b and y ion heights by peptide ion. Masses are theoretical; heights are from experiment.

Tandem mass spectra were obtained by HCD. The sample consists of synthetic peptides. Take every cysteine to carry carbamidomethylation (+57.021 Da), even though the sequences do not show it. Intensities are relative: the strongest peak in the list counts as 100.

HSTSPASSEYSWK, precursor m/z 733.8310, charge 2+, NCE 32
147.1128:22 y(1)
225.0982:100 b(2)
326.1459:6 b(3)
333.1921:26 y(2)
378.1696:1 b(8) 2+
413.1779:19 b(4)
420.2242:23 y(3)
442.6909:2 b(9) 2+
524.2225:2 b(10) 2+
527.7457:5 y(9) 2+
567.7385:2 b(11) 2+
571.2617:2 y(10) 2+
581.2678:7 b(6)
583.2875:26 y(4)
668.2998:5 b(7)
712.3301:5 y(5)
755.3318:4 b(8)
799.3621:7 y(6)
884.3745:14 b(9)
886.3941:13 y(7)
957.4312:8 y(8)
1047.4377:9 b(10)
1054.4840:61 y(9)
1134.4698:14 b(11)
1141.5160:26 y(10)
1242.5637:51 y(11)
1320.5491:6 b(12)
1329.5957:42 y(12)

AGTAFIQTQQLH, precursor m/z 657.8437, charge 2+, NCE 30
129.0659:4 b(2)
156.0768:35 y(1)
230.1135:43 b(3)
269.1608:22 y(2)
301.1506:49 b(4)
377.6957:2 y(6) 2+
397.2194:17 y(3)
434.2378:7 y(7) 2+
448.2191:31 b(5)
507.7720:5 y(8) 2+
525.2780:18 y(4)
543.2905:24 y(9) 2+
561.3031:11 b(6)
593.8144:3 y(10) 2+
626.3256:67 y(5)
689.3617:5 b(7)
754.3842:68 y(6)
867.4683:100 y(7)
1014.5367:72 y(8)
1085.5739:15 y(9)

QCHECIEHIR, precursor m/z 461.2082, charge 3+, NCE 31
175.1190:60 y(1)
213.1346:31 y(3) 2+
277.6559:4 y(4) 2+
288.2030:43 y(2)
289.0965:4 b(2)
334.1979:4 y(5) 2+
358.1180:2 b(5) 2+
414.2133:10 y(6) 2+
425.2619:100 y(3)
547.2640:36 y(8) 2+
554.3045:88 y(4)
555.1980:13 b(4)
627.2794:3 y(9) 2+
667.3886:28 y(5)
715.2286:4 b(5)
827.4193:27 y(6)
956.4619:16 y(7)

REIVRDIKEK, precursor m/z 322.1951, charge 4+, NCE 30
147.1128:8 y(1)
259.1708:18 y(4) 2+
276.1554:13 y(2)
286.1510:12 b(2)
327.7059:22 b(5) 2+
380.5559:1 b(9) 3+
385.2194:100 b(6) 2+
394.7349:2 y(6) 2+
399.2350:9 b(3)
404.2504:30 y(3)
441.7614:2 b(7) 2+
444.2691:1 y(7) 2+
498.3035:8 b(4)
505.8089:3 b(8) 2+

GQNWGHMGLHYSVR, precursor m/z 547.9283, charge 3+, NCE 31
175.1190:15 y(1)
186.0873:51 b(2)
274.1874:2 y(2)
300.1302:14 b(3)
331.1745:26 y(5) 2+
361.2194:20 y(3)
416.2272:6 y(7) 2+
481.7475:17 y(8) 2+
524.2827:49 y(4)
550.2769:46 y(9) 2+
559.7510:3 b(10) 2+
578.7877:100 y(10) 2+
661.3416:28 y(5)
671.8273:59 y(11) 2+
728.8488:84 y(12) 2+
774.4257:6 y(6)
831.4471:51 y(7)
962.4877:42 y(8)
981.4360:3 b(9)
1099.5465:6 y(9)
1156.5680:12 y(10)

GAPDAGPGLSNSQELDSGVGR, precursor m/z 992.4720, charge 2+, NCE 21
175.1190:1 y(1)
232.1404:6 y(2)
341.1456:1 b(4)
388.2303:2 y(4)
412.1827:6 b(5)
469.2041:8 b(6)
475.2623:7 y(5)
590.2892:4 y(6)
703.3734:3 y(7)
736.3624:8 b(9)
758.3735:18 y(15) 2+
786.8843:17 y(16) 2+
822.4028:14 y(17) 2+
823.3945:2 b(10)
832.4159:2 y(8)
928.4427:100 y(19) 2+
937.4374:2 b(11)
960.4745:2 y(9)
963.9612:2 y(20) 2+
1047.5065:3 y(10)
1161.5494:3 y(11)
1248.5815:12 y(12)
1281.5706:1 b(14)
1361.6655:2 y(13)
1394.6547:2 b(15)
1509.6816:3 b(16)
1515.7397:8 y(15)
1572.7612:7 y(16)
1752.8035:2 b(19)

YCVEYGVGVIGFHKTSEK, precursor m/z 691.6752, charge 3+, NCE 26
147.1128:6 y(1)
182.0974:2 y(3) 2+
324.1013:59 b(2)
423.1697:11 b(3)
464.2351:3 y(4)
467.2431:1 y(8) 2+
523.7851:3 y(9) 2+
552.2123:6 b(4)
592.3301:1 y(5)
601.8300:10 y(11) 2+
651.3643:4 y(12) 2+
679.8750:27 y(13) 2+
715.2756:2 b(5)
729.3890:3 y(6)
761.4066:39 y(14) 2+
772.2971:1 b(6)
825.9279:54 y(15) 2+
871.3655:1 b(7)
875.4622:100 y(16) 2+
876.4574:39 y(7)
899.4351:2 b(16) 2+
928.3869:2 b(8)
933.4789:13 y(8)
955.4775:19 y(17) 2+
1046.5629:10 y(9)
1145.6313:1 y(10)
1202.6528:7 y(11)
1358.7427:1 y(13)

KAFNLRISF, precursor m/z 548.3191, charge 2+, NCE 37
166.0863:28 y(1)
200.1394:8 b(2)
253.1183:5 y(2)
347.2078:4 b(3)
365.7216:5 b(6) 2+
522.3035:6 y(4)
635.3875:12 y(5)
749.4304:40 y(6)
896.4988:78 y(7)
967.5359:100 y(8)

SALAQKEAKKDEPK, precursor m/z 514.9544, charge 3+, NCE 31
147.1128:5 y(1)
159.0764:29 b(2)
244.1656:47 y(2)
272.1605:15 b(3)
343.1976:5 b(4)
372.7162:1 y(6) 2+
373.2082:5 y(3)
408.2347:14 y(7) 2+
488.2351:5 y(4)
528.3140:3 b(10) 2+
536.8035:12 y(9) 2+
585.8275:8 b(11) 2+
600.8328:19 y(10) 2+
616.3301:10 y(5)
636.3513:100 y(11) 2+
650.3488:40 b(12) 2+
692.8934:100 y(12) 2+
698.8752:3 b(13) 2+
728.3937:15 b(7)
744.4250:3 y(6)
799.4308:3 b(8)
815.4622:3 y(7)
944.5048:5 y(8)
1072.5997:3 y(9)

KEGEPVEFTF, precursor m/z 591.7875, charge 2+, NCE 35
166.0863:100 y(1)
258.1448:8 b(2)
267.1339:70 y(2)
271.1345:2 b(5) 2+
315.1663:2 b(3)
320.6687:1 b(6) 2+
385.1900:4 b(7) 2+
414.2024:2 y(3)
444.2089:25 b(4)
509.2480:4 b(9) 2+
541.2617:8 b(5)
640.3301:25 b(6)
739.3661:2 y(6)
769.3727:53 b(7)
916.4411:25 b(8)
1017.4888:8 b(9)

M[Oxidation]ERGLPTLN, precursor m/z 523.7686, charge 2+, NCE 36
133.0608:100 y(1)
246.1448:21 y(2)
302.1496:4 b(5) 2+
350.6760:9 b(6) 2+
401.1998:4 b(7) 2+
433.1864:3 b(3)
444.2453:8 y(4)
490.2079:7 b(4)
603.2919:79 b(5)
801.3923:64 b(7)
914.4764:15 b(8)